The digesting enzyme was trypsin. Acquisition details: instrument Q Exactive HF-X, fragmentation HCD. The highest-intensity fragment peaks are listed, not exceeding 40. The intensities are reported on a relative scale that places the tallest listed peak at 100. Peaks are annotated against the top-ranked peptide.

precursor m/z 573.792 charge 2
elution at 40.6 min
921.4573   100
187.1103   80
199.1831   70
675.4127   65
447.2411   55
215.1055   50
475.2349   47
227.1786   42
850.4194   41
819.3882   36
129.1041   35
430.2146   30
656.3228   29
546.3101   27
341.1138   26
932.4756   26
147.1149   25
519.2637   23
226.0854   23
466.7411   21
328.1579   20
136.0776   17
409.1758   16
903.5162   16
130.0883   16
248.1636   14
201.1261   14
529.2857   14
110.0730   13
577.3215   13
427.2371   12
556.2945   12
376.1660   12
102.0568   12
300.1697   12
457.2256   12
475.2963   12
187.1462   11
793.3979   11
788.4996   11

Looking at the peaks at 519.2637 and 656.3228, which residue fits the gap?
The spacing of 137.0591 matches histidine (H), whose residue mass is 137.0589.

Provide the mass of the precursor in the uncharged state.
Using (m/z − 1.00728) × 2, the mass is 1145.569 Da.

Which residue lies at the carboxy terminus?
Lysine, written K.

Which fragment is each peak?
y1 at 147.1149 | y4 at 519.2637 | y5 at 656.3228 | y6 at 819.3882 | y7 at 932.4756 | y7++ at 466.7411 | b2 at 215.1055 | y1-H2O at 129.1041 | y1-NH3 at 130.0883 | a2 at 187.1103 | imm(E) at 102.0568 | imm(H) at 110.0730 | imm(Y) at 136.0776

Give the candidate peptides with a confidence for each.
DVLYHGWEK
Assignment confidence: near certain

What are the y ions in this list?
y1, y4, y5, y6 and y7.

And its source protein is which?
Glycerol kinase (glpK, A0AAW9JWM7, Carnobacterium maltaromaticum), residues 480 to 488.

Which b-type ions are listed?
b2.

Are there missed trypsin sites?
No missed cleavages.